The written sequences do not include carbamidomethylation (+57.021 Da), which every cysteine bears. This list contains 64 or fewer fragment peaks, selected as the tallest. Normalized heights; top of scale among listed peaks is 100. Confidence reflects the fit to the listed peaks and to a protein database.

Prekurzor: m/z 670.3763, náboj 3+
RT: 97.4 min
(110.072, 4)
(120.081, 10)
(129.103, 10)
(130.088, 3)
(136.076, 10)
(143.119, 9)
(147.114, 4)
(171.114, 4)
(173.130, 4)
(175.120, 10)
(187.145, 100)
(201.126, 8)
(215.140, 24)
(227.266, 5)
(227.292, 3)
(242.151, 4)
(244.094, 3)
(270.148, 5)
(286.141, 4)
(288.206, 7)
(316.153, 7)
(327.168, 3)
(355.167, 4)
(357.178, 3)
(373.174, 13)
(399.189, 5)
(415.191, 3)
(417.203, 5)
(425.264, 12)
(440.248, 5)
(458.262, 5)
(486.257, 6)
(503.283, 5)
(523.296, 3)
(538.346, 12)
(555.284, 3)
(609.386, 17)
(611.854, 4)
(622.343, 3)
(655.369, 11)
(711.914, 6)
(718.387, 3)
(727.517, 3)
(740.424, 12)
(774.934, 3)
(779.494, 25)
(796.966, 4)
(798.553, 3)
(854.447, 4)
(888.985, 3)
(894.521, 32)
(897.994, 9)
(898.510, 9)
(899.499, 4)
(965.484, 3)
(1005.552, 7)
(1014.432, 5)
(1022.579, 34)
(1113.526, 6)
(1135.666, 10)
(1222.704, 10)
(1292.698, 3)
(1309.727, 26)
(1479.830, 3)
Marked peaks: [(175.120, "y1"), (288.206, "y2"), (425.264, "y3"), (538.346, "y4"), (609.386, "y5"), (779.494, "y7"), (894.521, "y8"), (1022.579, "y9"), (1135.666, "y10"), (1222.704, "y11"), (611.854, "y11(2+)"), (1309.727, "y12"), (655.369, "y12(2+)"), (711.914, "y13(2+)"), (1479.830, "y14"), (740.424, "y14(2+)"), (796.966, "y15(2+)"), (897.994, "y17(2+)"), (215.140, "b2"), (417.203, "b4"), (1005.552, "y9-NH3"), (503.283, "y9-NH3(2+)"), (1292.698, "y12-NH3"), (888.985, "y17-H2O(2+)"), (399.189, "b4-H2O"), (187.145, "a2"), (143.119, "int(LG-CO)"), (171.114, "int(LG)"), (173.130, "int(LS-CO)"), (201.126, "int(LS)"), (242.151, "int(LQ)"), (244.094, "int(QD)"), (286.141, "int(DLG)"), (316.153, "int(LSD)"), (357.178, "int(LQD)"), (373.174, "int(SDLG)"), (110.072, "immonium H")]
Best candidate: TLSDLGISSLQDGLALHIR (confidence 0.99)
Chemical formula: C87H149N25O29
Precursor mass error: +5.9 ppm
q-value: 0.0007
Protein match: Acetyl-CoA carboxylase 1 (ACACA, Q13085)
Protein positions: 58-76
Neutral mass: 2008.107 Da
Specificity: one end was not made by the enzyme

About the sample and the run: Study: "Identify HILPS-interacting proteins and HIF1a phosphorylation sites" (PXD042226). The sample was obtained from Homo sapiens. The sample: material: RNA pull-down eluate; treatment: bait: biotinylated sense HILPS RNA. The digestion used trypsin. Fragmentation: HCD; instrument: Q Exactive.